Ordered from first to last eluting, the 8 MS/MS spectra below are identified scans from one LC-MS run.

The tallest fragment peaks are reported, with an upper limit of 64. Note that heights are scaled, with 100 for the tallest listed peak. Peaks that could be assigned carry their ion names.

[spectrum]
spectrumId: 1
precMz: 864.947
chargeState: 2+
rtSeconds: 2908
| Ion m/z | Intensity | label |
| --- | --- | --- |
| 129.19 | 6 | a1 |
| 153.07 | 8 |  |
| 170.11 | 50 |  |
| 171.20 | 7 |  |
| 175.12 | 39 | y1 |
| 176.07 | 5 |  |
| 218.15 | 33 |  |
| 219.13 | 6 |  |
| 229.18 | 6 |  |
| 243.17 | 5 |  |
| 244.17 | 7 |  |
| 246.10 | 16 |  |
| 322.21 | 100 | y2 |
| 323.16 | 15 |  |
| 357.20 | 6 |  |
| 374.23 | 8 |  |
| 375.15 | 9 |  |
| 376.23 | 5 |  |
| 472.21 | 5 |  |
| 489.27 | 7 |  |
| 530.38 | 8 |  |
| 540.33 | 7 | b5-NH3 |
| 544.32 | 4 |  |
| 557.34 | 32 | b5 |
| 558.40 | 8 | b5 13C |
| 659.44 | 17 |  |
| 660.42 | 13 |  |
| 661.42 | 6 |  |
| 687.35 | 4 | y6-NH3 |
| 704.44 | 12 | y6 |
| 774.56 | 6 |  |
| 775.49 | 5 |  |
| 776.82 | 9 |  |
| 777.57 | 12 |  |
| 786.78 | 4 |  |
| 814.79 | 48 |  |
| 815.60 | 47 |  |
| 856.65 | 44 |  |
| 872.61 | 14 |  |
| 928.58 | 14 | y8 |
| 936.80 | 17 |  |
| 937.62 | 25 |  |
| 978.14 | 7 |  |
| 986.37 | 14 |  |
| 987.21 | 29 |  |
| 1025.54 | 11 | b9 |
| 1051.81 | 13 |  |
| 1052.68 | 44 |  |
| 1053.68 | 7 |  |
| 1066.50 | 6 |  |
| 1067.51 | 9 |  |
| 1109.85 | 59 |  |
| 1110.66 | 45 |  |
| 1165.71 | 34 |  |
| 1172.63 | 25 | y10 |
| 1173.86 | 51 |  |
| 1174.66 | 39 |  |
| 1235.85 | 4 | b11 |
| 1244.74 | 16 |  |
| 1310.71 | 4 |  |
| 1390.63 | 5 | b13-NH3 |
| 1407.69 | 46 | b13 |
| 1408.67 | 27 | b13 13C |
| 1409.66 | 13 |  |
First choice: RLTADMISHPLGDFR - 0.99
Organism: Homo sapiens | Order taken from the database: R1-D5, M6-I7, S8-H9, P10-L11, G12-D13

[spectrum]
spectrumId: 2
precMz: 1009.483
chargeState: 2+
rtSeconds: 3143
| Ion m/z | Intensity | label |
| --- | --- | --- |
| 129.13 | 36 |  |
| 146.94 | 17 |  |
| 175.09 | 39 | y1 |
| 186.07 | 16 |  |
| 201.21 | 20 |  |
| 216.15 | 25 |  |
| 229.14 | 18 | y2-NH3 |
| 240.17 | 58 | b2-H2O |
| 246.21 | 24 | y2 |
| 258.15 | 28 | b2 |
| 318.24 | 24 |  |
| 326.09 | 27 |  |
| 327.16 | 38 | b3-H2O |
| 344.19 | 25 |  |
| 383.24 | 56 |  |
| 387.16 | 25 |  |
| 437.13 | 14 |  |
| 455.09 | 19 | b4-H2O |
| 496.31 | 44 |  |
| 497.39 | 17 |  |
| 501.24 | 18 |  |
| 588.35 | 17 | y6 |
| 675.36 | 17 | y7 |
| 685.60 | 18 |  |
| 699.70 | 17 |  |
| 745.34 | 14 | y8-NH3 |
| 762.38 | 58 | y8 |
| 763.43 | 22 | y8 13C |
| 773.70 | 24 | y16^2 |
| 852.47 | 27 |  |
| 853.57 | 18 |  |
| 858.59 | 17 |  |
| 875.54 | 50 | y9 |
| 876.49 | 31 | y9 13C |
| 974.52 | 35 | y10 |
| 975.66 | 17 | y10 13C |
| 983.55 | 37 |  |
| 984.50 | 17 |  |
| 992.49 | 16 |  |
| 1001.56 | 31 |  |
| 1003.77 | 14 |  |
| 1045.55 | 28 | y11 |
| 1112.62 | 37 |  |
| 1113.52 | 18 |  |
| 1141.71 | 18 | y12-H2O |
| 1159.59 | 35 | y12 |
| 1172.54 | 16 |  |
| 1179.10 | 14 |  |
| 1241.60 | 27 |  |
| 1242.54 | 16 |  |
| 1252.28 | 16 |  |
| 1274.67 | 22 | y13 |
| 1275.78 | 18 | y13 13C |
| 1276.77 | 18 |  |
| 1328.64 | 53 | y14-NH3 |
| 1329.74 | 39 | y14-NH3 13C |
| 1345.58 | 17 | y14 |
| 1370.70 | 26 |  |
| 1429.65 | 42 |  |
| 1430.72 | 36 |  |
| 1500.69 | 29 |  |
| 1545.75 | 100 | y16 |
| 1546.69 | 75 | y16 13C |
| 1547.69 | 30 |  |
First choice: EQSQPCADNAVLSSGLTAAR - 0.90
Organism: Homo sapiens

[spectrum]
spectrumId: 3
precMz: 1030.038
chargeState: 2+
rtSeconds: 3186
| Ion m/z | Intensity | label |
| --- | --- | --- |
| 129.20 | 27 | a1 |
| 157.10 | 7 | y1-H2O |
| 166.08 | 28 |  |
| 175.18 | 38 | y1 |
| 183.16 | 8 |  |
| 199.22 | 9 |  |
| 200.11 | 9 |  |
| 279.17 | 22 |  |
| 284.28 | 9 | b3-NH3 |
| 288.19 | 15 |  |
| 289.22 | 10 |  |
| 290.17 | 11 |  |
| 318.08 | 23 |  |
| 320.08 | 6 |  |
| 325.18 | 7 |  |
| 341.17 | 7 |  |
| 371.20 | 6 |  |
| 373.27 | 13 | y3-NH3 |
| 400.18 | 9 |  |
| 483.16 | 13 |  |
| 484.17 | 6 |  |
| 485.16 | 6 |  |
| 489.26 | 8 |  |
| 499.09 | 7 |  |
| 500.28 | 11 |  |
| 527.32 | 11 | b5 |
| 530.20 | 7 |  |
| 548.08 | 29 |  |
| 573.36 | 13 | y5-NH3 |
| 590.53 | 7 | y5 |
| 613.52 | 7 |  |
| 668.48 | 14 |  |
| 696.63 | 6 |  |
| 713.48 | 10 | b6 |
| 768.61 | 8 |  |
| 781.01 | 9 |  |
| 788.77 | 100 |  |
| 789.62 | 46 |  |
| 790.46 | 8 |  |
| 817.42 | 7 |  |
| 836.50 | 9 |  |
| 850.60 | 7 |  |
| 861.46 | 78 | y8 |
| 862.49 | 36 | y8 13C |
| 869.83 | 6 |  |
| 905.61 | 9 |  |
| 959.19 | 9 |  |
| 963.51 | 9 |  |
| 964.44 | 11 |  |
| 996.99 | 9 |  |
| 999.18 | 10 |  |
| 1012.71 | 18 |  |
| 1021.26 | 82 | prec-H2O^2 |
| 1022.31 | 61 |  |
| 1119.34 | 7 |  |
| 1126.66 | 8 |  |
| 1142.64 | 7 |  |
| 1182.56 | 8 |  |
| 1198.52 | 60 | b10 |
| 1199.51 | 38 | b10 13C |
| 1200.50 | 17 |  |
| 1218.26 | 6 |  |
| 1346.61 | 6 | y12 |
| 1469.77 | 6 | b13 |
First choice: RGSLLWNQQDGTLSLSQR - 0.90
Organism: Homo sapiens | Order taken from the database: R1-L5, N7-D10, G11-L13, S14-Q17

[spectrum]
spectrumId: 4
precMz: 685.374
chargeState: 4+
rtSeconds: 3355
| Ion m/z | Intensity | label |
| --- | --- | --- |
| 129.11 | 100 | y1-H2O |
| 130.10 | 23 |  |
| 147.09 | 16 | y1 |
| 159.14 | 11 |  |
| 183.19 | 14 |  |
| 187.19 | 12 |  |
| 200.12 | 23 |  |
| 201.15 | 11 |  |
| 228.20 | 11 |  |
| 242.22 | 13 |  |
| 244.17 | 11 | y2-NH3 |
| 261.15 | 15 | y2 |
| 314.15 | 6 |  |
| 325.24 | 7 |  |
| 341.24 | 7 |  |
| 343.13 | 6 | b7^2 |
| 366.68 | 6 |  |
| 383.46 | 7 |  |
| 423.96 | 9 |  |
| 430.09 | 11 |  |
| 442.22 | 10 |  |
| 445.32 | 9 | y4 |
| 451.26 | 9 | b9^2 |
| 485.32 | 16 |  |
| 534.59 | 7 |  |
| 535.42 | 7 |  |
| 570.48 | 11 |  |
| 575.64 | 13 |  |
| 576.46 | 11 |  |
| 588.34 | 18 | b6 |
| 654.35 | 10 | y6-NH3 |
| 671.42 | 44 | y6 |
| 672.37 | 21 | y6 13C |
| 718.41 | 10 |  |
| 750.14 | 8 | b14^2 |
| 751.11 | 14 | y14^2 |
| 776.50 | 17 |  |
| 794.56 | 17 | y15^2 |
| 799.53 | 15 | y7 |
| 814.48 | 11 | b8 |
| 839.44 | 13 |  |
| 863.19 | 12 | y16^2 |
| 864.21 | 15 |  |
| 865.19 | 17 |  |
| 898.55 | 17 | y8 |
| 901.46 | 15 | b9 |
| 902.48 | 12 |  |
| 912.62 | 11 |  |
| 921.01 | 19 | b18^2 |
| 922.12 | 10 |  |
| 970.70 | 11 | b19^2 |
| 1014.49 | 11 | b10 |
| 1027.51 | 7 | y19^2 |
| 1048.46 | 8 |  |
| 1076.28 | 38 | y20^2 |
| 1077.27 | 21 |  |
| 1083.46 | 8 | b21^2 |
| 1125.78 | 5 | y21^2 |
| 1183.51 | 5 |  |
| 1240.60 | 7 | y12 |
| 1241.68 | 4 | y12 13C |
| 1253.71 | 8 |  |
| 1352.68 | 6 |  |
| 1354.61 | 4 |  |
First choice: KTGTTVPESIHSFIGDGLVKPEALNK - 0.99
Organism: Homo sapiens | Order taken from the database: K1-T5, F13-I14, G15-L18, A23-L24

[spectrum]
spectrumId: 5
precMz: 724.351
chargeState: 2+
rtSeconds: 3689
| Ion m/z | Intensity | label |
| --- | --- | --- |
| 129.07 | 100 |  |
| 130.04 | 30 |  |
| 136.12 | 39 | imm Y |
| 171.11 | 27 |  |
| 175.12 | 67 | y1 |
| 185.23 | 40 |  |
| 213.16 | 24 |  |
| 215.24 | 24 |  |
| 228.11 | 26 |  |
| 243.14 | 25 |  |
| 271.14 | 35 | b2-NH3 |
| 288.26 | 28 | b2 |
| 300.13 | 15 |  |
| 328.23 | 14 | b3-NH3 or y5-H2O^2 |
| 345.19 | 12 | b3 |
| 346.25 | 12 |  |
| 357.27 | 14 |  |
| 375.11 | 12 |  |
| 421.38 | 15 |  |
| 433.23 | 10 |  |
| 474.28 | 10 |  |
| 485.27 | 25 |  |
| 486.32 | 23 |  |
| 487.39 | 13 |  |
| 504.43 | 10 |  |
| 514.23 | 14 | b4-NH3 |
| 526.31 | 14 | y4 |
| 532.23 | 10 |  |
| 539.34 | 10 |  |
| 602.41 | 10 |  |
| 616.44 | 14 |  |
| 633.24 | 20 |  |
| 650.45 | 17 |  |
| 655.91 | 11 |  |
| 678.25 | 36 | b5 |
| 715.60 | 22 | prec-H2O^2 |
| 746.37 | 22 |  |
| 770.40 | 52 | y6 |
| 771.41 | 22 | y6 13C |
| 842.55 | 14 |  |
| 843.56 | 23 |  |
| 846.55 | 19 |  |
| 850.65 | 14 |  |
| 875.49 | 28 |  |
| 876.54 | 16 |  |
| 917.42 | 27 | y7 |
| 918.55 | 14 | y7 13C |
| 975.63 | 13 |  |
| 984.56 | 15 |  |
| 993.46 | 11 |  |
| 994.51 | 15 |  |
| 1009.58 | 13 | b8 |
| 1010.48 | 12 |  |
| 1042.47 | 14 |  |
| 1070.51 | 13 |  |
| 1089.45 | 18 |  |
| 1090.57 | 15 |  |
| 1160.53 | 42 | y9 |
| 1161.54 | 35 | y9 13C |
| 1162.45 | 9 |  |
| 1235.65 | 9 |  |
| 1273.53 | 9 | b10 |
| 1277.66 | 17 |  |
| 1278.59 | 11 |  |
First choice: MRGWFPFSYTR - 0.99
Organism: Homo sapiens | Order taken from the database: M1-R2, P6-F7, Y9-T10

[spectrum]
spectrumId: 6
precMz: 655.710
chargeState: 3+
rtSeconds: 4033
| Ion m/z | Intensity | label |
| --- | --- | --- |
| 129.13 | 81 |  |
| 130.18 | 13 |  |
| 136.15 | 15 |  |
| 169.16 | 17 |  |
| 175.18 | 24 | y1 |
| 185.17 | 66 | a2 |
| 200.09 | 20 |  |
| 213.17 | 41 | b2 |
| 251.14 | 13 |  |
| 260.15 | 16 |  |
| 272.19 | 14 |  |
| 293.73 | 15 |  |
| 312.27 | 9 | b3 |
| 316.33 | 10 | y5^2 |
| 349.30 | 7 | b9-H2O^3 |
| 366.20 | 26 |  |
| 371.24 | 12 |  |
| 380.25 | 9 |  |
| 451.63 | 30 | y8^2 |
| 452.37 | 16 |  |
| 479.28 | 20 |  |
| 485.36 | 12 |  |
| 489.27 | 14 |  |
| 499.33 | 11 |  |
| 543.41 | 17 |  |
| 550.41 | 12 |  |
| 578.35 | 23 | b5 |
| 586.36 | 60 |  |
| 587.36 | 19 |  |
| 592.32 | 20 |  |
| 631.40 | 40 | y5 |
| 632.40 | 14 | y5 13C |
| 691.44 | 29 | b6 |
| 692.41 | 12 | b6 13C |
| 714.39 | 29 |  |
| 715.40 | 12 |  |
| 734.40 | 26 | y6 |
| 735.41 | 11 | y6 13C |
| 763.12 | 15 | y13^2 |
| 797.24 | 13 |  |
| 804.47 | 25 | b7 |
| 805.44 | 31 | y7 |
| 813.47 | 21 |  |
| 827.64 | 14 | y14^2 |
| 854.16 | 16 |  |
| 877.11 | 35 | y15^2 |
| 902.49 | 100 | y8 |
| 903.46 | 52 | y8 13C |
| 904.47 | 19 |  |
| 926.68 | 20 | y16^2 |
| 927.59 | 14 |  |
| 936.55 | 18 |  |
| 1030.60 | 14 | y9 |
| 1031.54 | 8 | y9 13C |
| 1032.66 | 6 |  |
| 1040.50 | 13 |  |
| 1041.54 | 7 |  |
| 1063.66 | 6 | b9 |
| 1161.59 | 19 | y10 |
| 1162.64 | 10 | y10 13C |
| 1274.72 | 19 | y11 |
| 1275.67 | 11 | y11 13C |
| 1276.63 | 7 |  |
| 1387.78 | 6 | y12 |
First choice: IVVEHIIMKPACPLFVR - 0.90
Organism: Homo sapiens

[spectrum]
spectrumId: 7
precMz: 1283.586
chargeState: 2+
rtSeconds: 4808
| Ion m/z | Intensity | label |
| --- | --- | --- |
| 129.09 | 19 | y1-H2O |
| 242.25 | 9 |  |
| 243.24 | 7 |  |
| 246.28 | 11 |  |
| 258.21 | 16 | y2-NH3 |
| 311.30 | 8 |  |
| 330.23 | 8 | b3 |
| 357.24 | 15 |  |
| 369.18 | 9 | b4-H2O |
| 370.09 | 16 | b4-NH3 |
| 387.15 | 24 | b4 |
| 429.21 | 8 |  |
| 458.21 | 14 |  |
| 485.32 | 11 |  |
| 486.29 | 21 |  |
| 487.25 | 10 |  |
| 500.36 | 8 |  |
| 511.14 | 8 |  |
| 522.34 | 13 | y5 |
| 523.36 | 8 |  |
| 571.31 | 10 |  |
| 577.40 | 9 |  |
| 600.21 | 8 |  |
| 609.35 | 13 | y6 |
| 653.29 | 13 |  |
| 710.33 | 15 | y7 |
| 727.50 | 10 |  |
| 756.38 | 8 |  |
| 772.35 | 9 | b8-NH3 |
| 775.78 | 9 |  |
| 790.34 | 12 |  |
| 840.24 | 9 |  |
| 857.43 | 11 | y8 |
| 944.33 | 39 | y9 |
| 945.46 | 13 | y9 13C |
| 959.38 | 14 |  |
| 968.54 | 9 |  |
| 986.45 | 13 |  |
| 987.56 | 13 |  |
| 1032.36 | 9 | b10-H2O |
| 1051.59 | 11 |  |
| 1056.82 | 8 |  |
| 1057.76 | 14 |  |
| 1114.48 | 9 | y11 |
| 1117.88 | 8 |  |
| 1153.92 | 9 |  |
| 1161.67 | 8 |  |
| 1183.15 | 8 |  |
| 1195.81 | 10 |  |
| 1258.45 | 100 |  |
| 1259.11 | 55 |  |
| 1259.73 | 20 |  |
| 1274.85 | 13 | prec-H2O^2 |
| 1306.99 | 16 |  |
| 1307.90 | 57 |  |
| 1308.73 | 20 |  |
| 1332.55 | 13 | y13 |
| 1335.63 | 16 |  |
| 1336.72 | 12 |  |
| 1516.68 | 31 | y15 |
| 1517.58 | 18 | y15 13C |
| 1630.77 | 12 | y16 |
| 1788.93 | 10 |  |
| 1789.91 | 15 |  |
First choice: QNSGSTLTFNPSSMAVSFTSGSCQK - 0.90
Organism: Homo sapiens

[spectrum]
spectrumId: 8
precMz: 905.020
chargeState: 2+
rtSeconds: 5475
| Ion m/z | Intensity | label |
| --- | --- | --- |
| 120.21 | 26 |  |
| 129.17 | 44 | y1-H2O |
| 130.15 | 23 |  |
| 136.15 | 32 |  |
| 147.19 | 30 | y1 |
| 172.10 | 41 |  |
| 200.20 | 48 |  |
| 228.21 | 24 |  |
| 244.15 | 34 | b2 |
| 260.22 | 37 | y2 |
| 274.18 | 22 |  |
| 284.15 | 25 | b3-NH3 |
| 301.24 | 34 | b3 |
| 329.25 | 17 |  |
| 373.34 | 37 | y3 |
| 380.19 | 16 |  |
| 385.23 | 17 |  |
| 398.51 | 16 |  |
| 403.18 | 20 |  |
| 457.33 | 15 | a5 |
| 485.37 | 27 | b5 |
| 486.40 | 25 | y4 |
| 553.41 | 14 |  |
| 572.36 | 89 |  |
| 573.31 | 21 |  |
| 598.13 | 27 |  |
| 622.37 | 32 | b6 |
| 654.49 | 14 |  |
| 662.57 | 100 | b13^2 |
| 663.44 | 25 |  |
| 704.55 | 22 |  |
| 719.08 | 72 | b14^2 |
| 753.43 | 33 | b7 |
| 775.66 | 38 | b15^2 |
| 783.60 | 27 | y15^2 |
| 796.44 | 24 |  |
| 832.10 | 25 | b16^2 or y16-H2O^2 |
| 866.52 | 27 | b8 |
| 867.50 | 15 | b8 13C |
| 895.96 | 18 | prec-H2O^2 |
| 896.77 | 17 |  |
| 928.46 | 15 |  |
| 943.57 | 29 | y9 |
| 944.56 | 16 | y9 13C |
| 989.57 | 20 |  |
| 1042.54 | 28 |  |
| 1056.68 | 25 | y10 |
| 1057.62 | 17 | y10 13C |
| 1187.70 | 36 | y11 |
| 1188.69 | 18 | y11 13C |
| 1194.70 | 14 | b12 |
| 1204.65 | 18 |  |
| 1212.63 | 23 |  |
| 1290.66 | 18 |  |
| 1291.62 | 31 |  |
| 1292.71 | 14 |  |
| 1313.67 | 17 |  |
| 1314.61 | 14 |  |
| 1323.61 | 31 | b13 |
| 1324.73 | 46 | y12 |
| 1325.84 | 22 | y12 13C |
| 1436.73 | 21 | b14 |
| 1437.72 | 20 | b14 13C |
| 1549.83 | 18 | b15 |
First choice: KDGALHMIGSLAEILLK - 0.99
Organism: Homo sapiens | Order taken from the database: K1-D2, A4-L5, G9-A12

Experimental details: The sample comes from Homo sapiens. Conditions of this sample: strain: HEK; material: cell lysate; extract: GFP-Trap immunoprecipitation, on-bead trypsin/LysC digest; time: 2 days after transfection. Digested with trypsin. Which instrument and fragmentation? Orbitrap Fusion and HCD. Expect fragment mass errors of up to 0.5 m/z.